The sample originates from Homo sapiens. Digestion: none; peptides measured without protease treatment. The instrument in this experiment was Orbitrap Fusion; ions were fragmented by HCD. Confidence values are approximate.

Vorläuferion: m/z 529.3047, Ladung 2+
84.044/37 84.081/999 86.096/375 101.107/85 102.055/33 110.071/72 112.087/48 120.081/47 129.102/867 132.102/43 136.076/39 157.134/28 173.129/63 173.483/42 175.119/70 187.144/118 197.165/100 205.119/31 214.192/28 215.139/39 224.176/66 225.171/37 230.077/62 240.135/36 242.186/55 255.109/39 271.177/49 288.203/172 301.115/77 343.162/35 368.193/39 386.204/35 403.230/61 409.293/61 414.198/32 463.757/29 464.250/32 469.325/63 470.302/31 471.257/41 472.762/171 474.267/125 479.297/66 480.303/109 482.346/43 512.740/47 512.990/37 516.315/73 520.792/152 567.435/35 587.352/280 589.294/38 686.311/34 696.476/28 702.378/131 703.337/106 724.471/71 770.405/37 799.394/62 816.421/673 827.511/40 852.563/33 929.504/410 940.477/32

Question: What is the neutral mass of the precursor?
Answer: Computed: 1056.595 Da. Method: (m/z − 1.00728) × 2.

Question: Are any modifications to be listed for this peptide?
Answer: No, none to report.

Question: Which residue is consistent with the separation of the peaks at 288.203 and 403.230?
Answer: The gap is 115.027, which matches aspartate (D), residue mass 115.027.

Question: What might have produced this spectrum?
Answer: KLNDALDRL 99%

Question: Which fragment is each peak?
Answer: 84.081 K-NH3 immonium | 86.096 L/I immonium | 101.107 a1 | 112.087 R-NH3 immonium | 132.102 y1 | 214.192 a2 | 224.176 b2-H2O | 230.077 ND internal | 242.186 b2 | 271.177 y2-NH3 | 288.203 y2 | 301.115 NDA internal | 343.162 LND internal | 386.204 y3-NH3 | 403.230 y3 | 414.198 LNDA internal | 463.757 b8 2+ | 471.257 b4 | 516.315 y4 | 520.792 precursor-NH3 2+ | 587.352 y5 | 702.378 y6 | 770.405 b7 | 799.394 y7-NH3 | 816.421 y7 | 929.504 y8

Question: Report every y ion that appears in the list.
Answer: y1, y2, y3, y4, y5, y6, y7 and y8.

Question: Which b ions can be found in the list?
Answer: b2, b4, b7 and b8.

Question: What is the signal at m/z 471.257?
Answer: The m/z 471.257 peak is b4, meaning the first 4 residues (KLND), charge 1+.